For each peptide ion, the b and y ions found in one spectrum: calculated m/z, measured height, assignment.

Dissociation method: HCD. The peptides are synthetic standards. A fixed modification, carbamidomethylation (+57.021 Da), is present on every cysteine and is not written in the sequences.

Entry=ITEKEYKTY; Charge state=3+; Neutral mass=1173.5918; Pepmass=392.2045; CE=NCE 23
mz	abundance	assignment
182.081	0.03	y1
215.139	0.03	b2
283.129	0.05	y2
411.224	0.02	y3
416.216	0.07	y6^2
480.737	0.11	y7^2
531.261	1.00	y8^2
574.287	0.02	y4
703.330	0.03	y5
831.425	0.04	y6
//

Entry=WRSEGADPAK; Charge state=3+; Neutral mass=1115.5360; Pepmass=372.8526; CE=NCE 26
mz	abundance	assignment
147.113	0.26	y1
158.105	0.07	y3^2
215.618	0.02	y4^2
218.150	0.17	y2
280.135	0.02	b4^2
308.646	0.02	b5^2
315.203	1.00	y3
343.188	0.04	b2
401.678	0.02	b7^2
430.230	0.16	y4
465.736	0.25	y9^2
501.267	0.08	y5
558.288	0.16	y6
559.262	0.10	b4
616.284	0.53	b5
687.321	0.11	b6
774.363	0.02	y8
802.348	0.08	b7
//

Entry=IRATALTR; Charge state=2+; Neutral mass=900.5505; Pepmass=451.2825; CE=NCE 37
mz	abundance	assignment
175.119	0.87	y1
270.192	0.13	b2
276.167	0.05	y2
341.230	0.03	b3
364.227	0.03	b7^2
389.251	0.07	y3
394.741	0.16	y7^2
442.277	0.14	b4
460.288	0.13	y4
513.314	0.41	b5
561.336	0.27	y5
626.398	0.41	b6
632.373	1.00	y6
727.446	0.15	b7
//

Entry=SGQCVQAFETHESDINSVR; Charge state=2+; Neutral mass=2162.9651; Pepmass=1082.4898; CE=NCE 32
mz	abundance	assignment
175.119	0.29	y1
273.119	0.47	b3
274.187	0.14	y2
361.219	0.11	y3
433.150	0.71	b4
475.262	0.32	y4
532.218	0.32	b5
588.346	0.80	y5
660.277	0.24	b6
703.373	0.21	y6
717.336	0.09	y12^2
731.314	0.34	b7
752.855	0.16	y13^2
790.405	0.70	y7
816.884	0.13	y14^2
866.418	0.12	y15^2
919.448	0.59	y8
946.434	0.30	y16^2
1056.507	0.70	y9
1157.555	1.00	y10
1286.597	0.71	y11
1374.574	0.16	b12
1433.666	0.95	y12
1504.703	0.95	y13
1632.761	0.63	y14
1731.830	0.16	y15
//

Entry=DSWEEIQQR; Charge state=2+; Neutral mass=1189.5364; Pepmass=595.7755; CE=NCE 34
mz	abundance	assignment
175.119	0.15	y1
203.066	0.06	b2
303.178	0.16	y2
389.146	0.05	b3
431.236	0.36	y3
518.188	0.04	b4
544.320	0.47	y4
647.231	0.02	b5
673.363	0.83	y5
802.405	1.00	y6
988.485	0.16	y7
//

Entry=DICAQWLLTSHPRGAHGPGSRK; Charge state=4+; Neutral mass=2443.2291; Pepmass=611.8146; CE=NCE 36
mz	abundance	assignment
147.113	0.25	y1
229.118	0.52	b2
272.664	0.08	y5^2
301.174	0.15	y6^2
369.704	0.05	y7^2
373.876	0.02	y11^3
389.149	0.30	b3
419.562	0.05	y12^3
433.733	0.02	y9^2
447.267	0.04	y4
448.573	0.05	y13^3
460.186	0.06	b4
482.255	0.15	y14^3
511.784	0.02	y10^2
519.950	0.22	y15^3
544.320	0.11	y5
557.645	0.18	y16^3
560.310	0.48	y11^2
588.245	0.02	b5
601.342	0.13	y6
619.671	0.11	y17^3
628.840	0.20	y12^2
662.357	0.03	y18^3
672.356	0.38	y13^2
686.036	0.04	y19^3
722.879	0.79	y14^2
738.401	0.04	y7
739.380	0.09	y20^3
779.422	1.00	y15^2
835.964	0.61	y16^2
866.459	0.06	y9
929.003	0.51	y17^2
993.032	0.13	y18^2
1028.551	0.02	y19^2
//

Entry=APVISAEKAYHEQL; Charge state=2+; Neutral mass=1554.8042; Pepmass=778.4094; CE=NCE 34
mz	abundance	assignment
132.102	0.02	y1
169.097	0.95	b2
260.160	0.06	y2
268.166	1.00	b3
381.250	0.19	b4
389.203	0.04	y3
468.282	0.07	b5
526.262	0.39	y4
539.319	0.03	b6
544.772	0.02	y9^2
584.311	0.03	b11^2
588.288	0.06	y10^2
644.830	0.09	y11^2
648.833	0.08	b12^2
668.361	0.05	b7
689.325	0.16	y5
694.364	0.03	y12^2
712.862	0.05	b13^2
742.891	0.12	y13^2
760.362	0.19	y6
796.456	0.04	b8
867.493	0.06	b9
888.457	0.17	y7
1017.500	0.13	y8
1030.557	0.08	b10
1088.537	0.17	y9
1167.616	0.05	b11
1175.569	0.62	y10
1288.653	0.29	y11
1296.658	0.04	b12
1387.722	0.13	y12
//

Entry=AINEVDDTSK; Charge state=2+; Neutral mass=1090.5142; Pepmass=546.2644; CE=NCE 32
mz	abundance	assignment
147.113	0.04	y1
185.128	0.28	b2
234.145	0.06	y2
299.171	0.09	b3
335.193	0.12	y3
428.214	0.04	b4
450.219	0.13	y4
454.204	0.03	y8^2
510.746	0.01	y9^2
565.246	0.33	y5
664.315	0.40	y6
793.357	0.23	y7
907.400	1.00	y8
//

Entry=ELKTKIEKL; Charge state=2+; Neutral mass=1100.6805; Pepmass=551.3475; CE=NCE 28
mz	abundance	assignment
243.134	0.18	b2
260.197	0.50	y2
371.229	0.27	b3
430.284	0.84	y7^2
485.800	1.00	b8^2
486.826	0.61	y8^2
600.372	0.31	b5
713.456	0.27	b6
731.466	0.66	y6
842.498	0.40	b7
859.561	0.50	y7
//

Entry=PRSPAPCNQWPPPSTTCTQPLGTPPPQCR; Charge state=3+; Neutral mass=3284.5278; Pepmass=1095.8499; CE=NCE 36
mz	abundance	assignment
175.119	0.06	y1
254.161	0.07	b2
329.160	0.08	y5^2
335.150	0.05	y2
341.193	0.06	b3
377.687	0.09	y6^2
383.687	0.03	b7^2
440.708	0.03	b8^2
504.738	0.07	b9^2
509.283	0.24	b5
560.261	0.19	y4
597.777	0.02	b10^2
606.336	0.02	b6
646.304	0.09	b11^2
657.314	0.26	y5
754.366	1.00	y6
756.358	0.10	y13^2
766.366	0.04	b7
855.414	0.09	y7
880.409	0.11	b8
912.436	0.29	y8
997.975	0.11	y18^2
1008.468	0.24	b9
1025.520	0.10	y9
1046.501	0.04	y19^2
1122.572	0.72	y10
1194.547	0.42	b10
1250.631	0.05	y11
1291.600	0.07	b11
1351.679	0.05	y12
1511.709	0.04	y13
1612.757	0.02	y14
1897.890	0.02	y17
//

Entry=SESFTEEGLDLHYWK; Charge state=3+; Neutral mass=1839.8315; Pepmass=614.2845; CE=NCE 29
mz	abundance	assignment
147.113	0.19	y1
217.082	1.00	b2
304.114	0.20	b3
317.161	0.04	y4^2
333.192	0.29	y2
373.703	0.07	y5^2
431.216	0.02	y6^2
487.758	0.01	y7^2
496.255	0.29	y3
516.269	0.12	y8^2
580.790	0.18	y9^2
633.314	0.21	y4
645.312	0.13	y10^2
695.836	0.54	y11^2
746.398	0.21	y5
769.370	0.14	y12^2
812.886	0.35	y13^2
861.425	0.31	y6
877.407	0.02	y14^2
974.509	0.09	y7
1031.531	0.47	y8
1160.573	0.30	y9
1289.616	0.15	y10
1390.664	0.12	y11
//

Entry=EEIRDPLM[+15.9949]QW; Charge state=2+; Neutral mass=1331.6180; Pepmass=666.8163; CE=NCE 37
mz	abundance	assignment
205.097	0.41	y1
259.092	0.22	b2
322.156	0.02	b5^2
333.156	0.09	y2
370.682	0.05	b6^2
427.224	0.02	b7^2
480.191	0.09	y3
528.278	0.26	b4
643.305	0.83	b5
740.357	0.24	b6
853.441	1.00	b7
961.456	0.06	y7
1000.477	0.44	b8
1128.535	0.11	b9
//